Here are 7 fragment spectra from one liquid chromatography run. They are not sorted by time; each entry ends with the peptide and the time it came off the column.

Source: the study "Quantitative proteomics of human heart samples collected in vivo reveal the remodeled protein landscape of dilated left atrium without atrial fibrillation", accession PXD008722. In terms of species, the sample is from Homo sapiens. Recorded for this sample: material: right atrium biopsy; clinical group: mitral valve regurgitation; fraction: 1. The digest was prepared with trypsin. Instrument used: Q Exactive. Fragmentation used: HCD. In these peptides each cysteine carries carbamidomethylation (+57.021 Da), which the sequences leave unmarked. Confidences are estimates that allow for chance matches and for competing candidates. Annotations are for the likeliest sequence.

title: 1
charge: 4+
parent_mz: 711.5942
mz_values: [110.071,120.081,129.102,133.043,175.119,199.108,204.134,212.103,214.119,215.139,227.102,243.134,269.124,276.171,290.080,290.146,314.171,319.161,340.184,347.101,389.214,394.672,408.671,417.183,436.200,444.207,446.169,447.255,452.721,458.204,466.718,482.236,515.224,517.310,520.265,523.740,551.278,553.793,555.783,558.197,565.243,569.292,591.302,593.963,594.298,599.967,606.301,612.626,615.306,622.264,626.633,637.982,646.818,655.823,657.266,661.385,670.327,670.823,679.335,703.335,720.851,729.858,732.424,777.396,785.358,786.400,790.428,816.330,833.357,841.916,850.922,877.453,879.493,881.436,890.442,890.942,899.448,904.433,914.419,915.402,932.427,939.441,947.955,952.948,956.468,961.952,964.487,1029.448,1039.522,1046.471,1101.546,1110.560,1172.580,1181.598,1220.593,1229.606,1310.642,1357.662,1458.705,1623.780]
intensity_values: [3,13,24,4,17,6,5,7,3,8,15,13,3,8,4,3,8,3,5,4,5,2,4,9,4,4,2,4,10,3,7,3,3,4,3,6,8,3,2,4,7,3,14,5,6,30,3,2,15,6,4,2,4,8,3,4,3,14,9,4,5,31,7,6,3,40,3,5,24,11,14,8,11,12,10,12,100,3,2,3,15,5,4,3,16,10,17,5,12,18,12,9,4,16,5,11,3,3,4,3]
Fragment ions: 175.119 [y1 +R]; 290.146 [y2 +D]; 389.214 [y3 +V]; 517.310 [y4 +K]; 790.428 [y6 +CL]; 877.453 [y7 +S]; 964.487 [y8 +S]; 1101.546 [y9 +H]; 551.278 [y9 2+]; 1172.580 [y10 +A]; 1229.606 [y11 +G]; 615.306 [y11 2+]; 1357.662 [y12 +Q]; 679.335 [y12 2+]; 1458.705 [y13 +T]; 729.858 [y13 2+]; 786.400 [y14 2+ +L]; 850.922 [y15 2+ +E]; 899.448 [y16 2+ +P]; 599.967 [y16 3+]; 956.468 [y17 2+ +N]; 637.982 [y17 3+]; 276.171 [b2 +FK]; 436.200 [b3 +C]; 565.243 [b4 +E]; 622.264 [b5 +G]; 833.357 [b7 +PN]; 417.183 [b7 2+]; 932.427 [b8 +V]; 466.718 [b8 2+]; 1046.471 [b9 +N]; 523.740 [b9 2+]; 606.301 [y11-H2O 2+]; 670.327 [y12-H2O 2+]; 670.823 [y12-NH3 2+]; 720.851 [y13-H2O 2+]; 777.396 [y14-H2O 2+]; 841.916 [y15-H2O 2+]; 890.442 [y16-H2O 2+]; 890.942 [y16-NH3 2+]; 947.955 [y17-NH3 2+]; 816.330 [b7-NH3]; 408.671 [b7-NH3 2+]; 914.419 [b8-H2O]; 915.402 [b8-NH3]; 458.204 [b8-NH3 2+]; 1029.448 [b9-NH3]; 515.224 [b9-NH3 2+]; 904.433 [a8]; 199.108 [PE-CO internal]; 212.103 [PN internal]; 214.119 [NV internal]; 215.139 [LT internal]; 227.102 [PE internal]; 269.124 [GPN internal]; 290.080 [CE internal]; 340.184 [PEL internal]; 347.101 [CEG internal]; 569.292 [PELTQ internal]; 110.071 [imm. H]; 120.081 [imm. F]; 133.043 [imm. C(cam)]
Peptide: FKCEGPNVNPELTQGAHSSCLKVDR, 98%
Probably mixed in: IEAACFATIKDGK, 2+, precursor 712.37. Ions: 204.134 [y2]; 243.134 [b2]; 314.171 [b3]; 319.161 [y3]; 447.255 [y4]; 661.385 [y6]; 732.424 [y7]; 879.493 [y8]; 1039.522 [y9]; 1110.560 [y10]; 1181.598 [y11]; 1220.593 [b11]; 1310.642 [y12]
Recorded at 29.8 min

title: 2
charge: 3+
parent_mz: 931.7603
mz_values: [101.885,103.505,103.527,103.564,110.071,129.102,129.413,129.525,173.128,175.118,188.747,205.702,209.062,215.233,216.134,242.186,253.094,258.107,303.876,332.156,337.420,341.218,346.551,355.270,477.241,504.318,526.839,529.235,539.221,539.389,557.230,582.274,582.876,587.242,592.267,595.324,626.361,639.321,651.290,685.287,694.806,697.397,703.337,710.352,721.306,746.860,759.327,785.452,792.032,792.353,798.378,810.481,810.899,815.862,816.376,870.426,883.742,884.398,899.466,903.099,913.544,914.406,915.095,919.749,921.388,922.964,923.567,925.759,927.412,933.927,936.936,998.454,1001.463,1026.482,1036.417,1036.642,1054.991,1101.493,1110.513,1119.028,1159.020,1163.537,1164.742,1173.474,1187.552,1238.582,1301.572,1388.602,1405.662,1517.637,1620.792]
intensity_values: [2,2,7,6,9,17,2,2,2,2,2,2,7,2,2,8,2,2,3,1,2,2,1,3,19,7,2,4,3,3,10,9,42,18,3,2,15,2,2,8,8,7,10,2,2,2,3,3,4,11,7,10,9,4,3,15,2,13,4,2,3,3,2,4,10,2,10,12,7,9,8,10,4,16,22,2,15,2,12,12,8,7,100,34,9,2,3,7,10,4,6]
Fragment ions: 175.118 [y1 +R]; 477.241 [y5]; 592.267 [y6 +D]; 721.306 [y7 +E]; 792.353 [y8 +A]; 921.388 [y9 +E]; 1036.417 [y10 +D]; 1173.474 [y11 +H]; 587.242 [y11 2+]; 1301.572 [y12 +K]; 651.290 [y12 2+]; 1388.602 [y13 +S]; 694.806 [y13 2+]; 1517.637 [y14 +E]; 759.327 [y14 2+]; 815.862 [y15 2+ +I]; 884.398 [y16 2+ +H]; 933.927 [y17 2+ +V]; 998.454 [y18 2+ +E]; 1054.991 [y19 2+ +L]; 1119.028 [y20 2+ +Q]; 1187.552 [y21 2+ +H]; 883.742 [y24 3+ +SST]; 557.230 [b6]; 685.287 [b7 +Q]; 798.378 [b8 +L]; 927.412 [b9 +E]; 1026.482 [b10 +V]; 1163.537 [b11 +H]; 582.274 [b11 2+]; 1405.662 [b13 +IE]; 703.337 [b13 2+]; 746.860 [b14 2+ +S]; 1620.792 [b15 +K]; 810.899 [b15 2+]; 936.936 [b17 2+ +HD]; 1001.463 [b18 2+ +E]; 1101.493 [b20 2+ +AE]; 1159.020 [b21 2+ +D]; 1110.513 [y20-NH3 2+]; 539.221 [b6-H2O]; 870.426 [b16-H2O 2+]; 529.235 [a6]; 925.759 [parent-H2O 3+]; 216.134 [SK internal]; 253.094 [HD internal]; 110.071 [imm. H]
Peptide: SGSSTHQLEVHIESKHDEAEDASSGR, 99%
Recorded at 18.6 min

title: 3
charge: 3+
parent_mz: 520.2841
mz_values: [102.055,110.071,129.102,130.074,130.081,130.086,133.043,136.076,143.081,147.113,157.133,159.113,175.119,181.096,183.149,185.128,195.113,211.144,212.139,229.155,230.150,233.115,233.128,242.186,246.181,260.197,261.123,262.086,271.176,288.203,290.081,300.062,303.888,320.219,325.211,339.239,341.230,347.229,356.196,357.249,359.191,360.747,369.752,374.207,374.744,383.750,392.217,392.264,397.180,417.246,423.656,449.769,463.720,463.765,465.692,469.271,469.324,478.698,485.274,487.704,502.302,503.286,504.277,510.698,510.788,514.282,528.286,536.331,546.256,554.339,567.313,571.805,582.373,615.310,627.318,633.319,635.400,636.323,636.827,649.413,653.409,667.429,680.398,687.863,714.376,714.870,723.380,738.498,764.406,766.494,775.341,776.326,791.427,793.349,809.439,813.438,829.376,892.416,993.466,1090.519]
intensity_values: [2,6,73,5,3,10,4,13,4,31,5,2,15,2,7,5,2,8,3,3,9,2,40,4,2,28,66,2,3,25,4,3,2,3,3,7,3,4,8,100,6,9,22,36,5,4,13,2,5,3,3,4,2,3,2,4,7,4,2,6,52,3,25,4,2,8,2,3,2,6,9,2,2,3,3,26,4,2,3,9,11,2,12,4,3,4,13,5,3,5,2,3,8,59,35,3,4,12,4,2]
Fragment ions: 175.119 [y1 +R]; 288.203 [y2 +I]; 417.246 [y3 +E]; 504.277 [y4 +S]; 633.319 [y5 +E]; 793.349 [y6 +C]; 397.180 [y6 2+]; 892.416 [y7 +V]; 993.466 [y8 +T]; 1090.519 [y9 +P]; 687.863 [y11 2+ +RK]; 723.380 [y12 2+ +A]; 185.128 [b2 +IA]; 341.230 [b3 +R]; 469.324 [b4 +K]; 667.429 [b6 +PT]; 766.494 [b7 +V]; 383.750 [b7 2+]; 463.765 [b8 2+ +C]; 528.286 [b9 2+ +E]; 571.805 [b10 2+ +S]; 636.323 [b11 2+ +E]; 271.176 [y2-NH3]; 615.310 [y5-H2O]; 775.341 [y6-H2O]; 776.326 [y6-NH3]; 714.376 [y12-H2O 2+]; 714.870 [y12-NH3 2+]; 649.413 [b6-H2O]; 325.211 [b6-H2O 2+]; 374.744 [b7-H2O 2+]; 627.318 [b11-H2O 2+]; 157.133 [a2]; 738.498 [a7]; 514.282 [parent-H2O 3+]; 102.055 [imm. E]; 133.043 [imm. C(cam)]; 636.827 [b11 2+ M+1]
Peptide: IARKPTVCESEIR, 99%
Recorded at 15.4 min

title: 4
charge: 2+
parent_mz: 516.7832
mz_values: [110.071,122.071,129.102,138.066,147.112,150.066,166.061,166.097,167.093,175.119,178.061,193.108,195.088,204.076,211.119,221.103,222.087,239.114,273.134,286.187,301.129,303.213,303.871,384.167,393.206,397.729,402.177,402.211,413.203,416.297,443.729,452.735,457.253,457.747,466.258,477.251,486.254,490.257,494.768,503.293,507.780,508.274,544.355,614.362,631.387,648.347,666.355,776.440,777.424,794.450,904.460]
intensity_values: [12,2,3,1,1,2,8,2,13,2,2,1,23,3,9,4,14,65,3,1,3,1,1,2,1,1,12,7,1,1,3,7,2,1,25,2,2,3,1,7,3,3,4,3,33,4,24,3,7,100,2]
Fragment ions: 147.112 [y1 +K]; 303.213 [y2 +R]; 416.297 [y3 +L]; 544.355 [y4 +Q]; 631.387 [y5 +S]; 794.450 [y6 +Y]; 397.729 [y6 2+]; 466.258 [y7 2+ +H]; 239.114 [b2 +TH]; 402.177 [b3 +Y]; 443.729 [b7 2+]; 129.102 [y1-H2O]; 286.187 [y2-NH3]; 614.362 [y5-NH3]; 776.440 [y6-H2O]; 777.424 [y6-NH3]; 457.253 [y7-H2O 2+]; 457.747 [y7-NH3 2+]; 221.103 [b2-H2O]; 384.167 [b3-H2O]; 211.119 [a2]; 507.780 [parent-H2O 2+]; 508.274 [parent-NH3 2+]; 273.134 [HY-CO internal]; 301.129 [HY internal]; 110.071 [imm. H]
Peptide: THYSQLRK, 99%
Recorded at 6.2 min

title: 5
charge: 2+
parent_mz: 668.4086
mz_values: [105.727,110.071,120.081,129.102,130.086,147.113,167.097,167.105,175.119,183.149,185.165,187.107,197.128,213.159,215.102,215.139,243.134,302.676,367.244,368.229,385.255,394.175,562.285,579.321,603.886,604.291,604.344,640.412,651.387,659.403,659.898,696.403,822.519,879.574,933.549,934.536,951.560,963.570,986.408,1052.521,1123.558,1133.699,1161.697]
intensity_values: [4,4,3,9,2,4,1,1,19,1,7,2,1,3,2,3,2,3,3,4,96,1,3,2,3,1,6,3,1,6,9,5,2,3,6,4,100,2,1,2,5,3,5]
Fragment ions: 175.119 [y1 +R]; 385.255 [y3 +PI]; 696.403 [y6 +PVD]; 603.886 [y10 2+]; 243.134 [b2 +EI]; 640.412 [b5 +LKR]; 951.560 [b8 +PVD]; 1161.697 [b10 +PI]; 367.244 [y3-H2O]; 368.229 [y3-NH3]; 963.570 [y8-NH3]; 933.549 [b8-H2O]; 934.536 [b8-NH3]; 215.139 [a2]; 1133.699 [a10]; 659.403 [parent-H2O 2+]; 659.898 [parent-NH3 2+]; 187.107 [VD-CO internal]; 197.128 [PV internal]; 215.102 [VD internal]
Peptide: EILKRPVDPIR, 98%
Recorded at 23.6 min

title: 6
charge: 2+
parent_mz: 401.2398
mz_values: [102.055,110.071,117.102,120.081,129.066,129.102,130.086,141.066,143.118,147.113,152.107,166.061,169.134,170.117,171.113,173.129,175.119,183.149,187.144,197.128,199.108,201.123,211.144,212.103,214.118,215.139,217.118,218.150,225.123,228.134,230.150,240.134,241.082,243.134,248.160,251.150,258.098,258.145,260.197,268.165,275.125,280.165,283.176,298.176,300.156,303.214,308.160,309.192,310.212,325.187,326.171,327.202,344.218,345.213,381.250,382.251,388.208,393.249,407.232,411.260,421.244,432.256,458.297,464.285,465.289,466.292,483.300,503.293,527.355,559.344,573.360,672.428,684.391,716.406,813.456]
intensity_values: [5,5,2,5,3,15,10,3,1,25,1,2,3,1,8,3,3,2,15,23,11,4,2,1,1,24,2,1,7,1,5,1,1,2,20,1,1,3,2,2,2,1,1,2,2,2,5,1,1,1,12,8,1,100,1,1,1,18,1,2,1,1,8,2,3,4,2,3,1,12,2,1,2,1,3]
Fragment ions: 147.113 [y1 +K]; 248.160 [y2 +T]; 345.213 [y3 +P]; 458.297 [y4 +I]; 559.344 [y5 +T]; 672.428 [y6 +L]; 243.134 [b2 +EL]; 129.102 [y1-H2O]; 130.086 [y1-NH3]; 230.150 [y2-H2O]; 327.202 [y3-H2O]; 225.123 [b2-H2O]; 326.171 [b3-H2O]; 102.055 [a1]; 215.139 [a2]; 171.113 [PT-CO internal]; 183.149 [IP-CO internal]; 199.108 [PT internal]; 211.144 [IP internal]
Peptide: ELTIPTK, 99%
Recorded at 24.6 min

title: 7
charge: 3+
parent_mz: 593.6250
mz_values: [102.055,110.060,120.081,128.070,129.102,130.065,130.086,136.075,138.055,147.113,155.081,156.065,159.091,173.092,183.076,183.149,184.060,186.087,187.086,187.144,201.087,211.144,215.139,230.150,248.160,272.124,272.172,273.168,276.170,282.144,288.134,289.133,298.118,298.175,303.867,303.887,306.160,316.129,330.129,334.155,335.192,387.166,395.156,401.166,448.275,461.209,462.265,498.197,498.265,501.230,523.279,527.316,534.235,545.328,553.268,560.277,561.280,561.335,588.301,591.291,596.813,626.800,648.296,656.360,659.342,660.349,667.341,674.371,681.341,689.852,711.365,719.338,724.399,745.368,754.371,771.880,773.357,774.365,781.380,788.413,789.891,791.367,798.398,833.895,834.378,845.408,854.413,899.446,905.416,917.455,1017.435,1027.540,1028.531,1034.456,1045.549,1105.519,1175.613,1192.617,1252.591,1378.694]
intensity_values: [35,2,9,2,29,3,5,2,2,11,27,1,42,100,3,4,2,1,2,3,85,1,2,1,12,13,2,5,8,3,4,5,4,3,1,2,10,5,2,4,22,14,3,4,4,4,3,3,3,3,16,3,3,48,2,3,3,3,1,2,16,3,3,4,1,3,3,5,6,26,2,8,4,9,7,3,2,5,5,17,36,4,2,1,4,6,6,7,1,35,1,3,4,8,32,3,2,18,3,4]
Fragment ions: 147.113 [y1 +K]; 248.160 [y2 +T]; 335.192 [y3 +S]; 448.275 [y4 +L]; 545.328 [y5 +P]; 273.168 [y5 2+]; 674.371 [y6 +E]; 788.413 [y7 +N]; 917.455 [y8 +E]; 1045.549 [y9 +K]; 523.279 [y9 2+]; 1192.617 [y10 +F]; 596.813 [y10 2+]; 1378.694 [y11 +W]; 689.852 [y11 2+]; 754.371 [y12 2+ +E]; 789.891 [y13 2+ +A]; 854.413 [y14 2+ +E]; 201.087 [b2 +AE]; 272.124 [b3 +A]; 401.166 [b4 +E]; 129.102 [y1-H2O]; 130.086 [y1-NH3]; 230.150 [y2-H2O]; 527.316 [y5-H2O]; 656.360 [y6-H2O]; 899.446 [y8-H2O]; 1027.540 [y9-H2O]; 1028.531 [y9-NH3]; 588.301 [y10-NH3 2+]; 681.341 [y11-NH3 2+]; 745.368 [y12-H2O 2+]; 781.380 [y13-NH3 2+]; 845.408 [y14-H2O 2+]; 183.076 [b2-H2O]; 173.092 [a2]; 183.149 [PL-CO internal]; 211.144 [PL internal]; 276.170 [FK internal]; 288.134 [EW-CO internal]; 298.118 [EW-H2O internal]; 298.175 [PLS internal]; 306.160 [WF-CO internal]; 316.129 [EW internal]; 330.129 [EAE internal]; 334.155 [WF internal]; 387.166 [AEW internal]; 501.230 [KENE internal]; 534.235 [AEWF internal]; 591.291 [EWFK internal]; 102.055 [imm. E]; 120.081 [imm. F]
Peptide: AEAEWFKENEPLSTK, 99%
Probably mixed in: ITQGQFDEHYVLSSR, 3+, precursor 593.96. Ions: 215.139 [b2]; 462.265 [y4]; 561.335 [y5]; 724.399 [y6]; 1105.519 [y9]; 1252.591 [y10]
Recorded at 37.4 min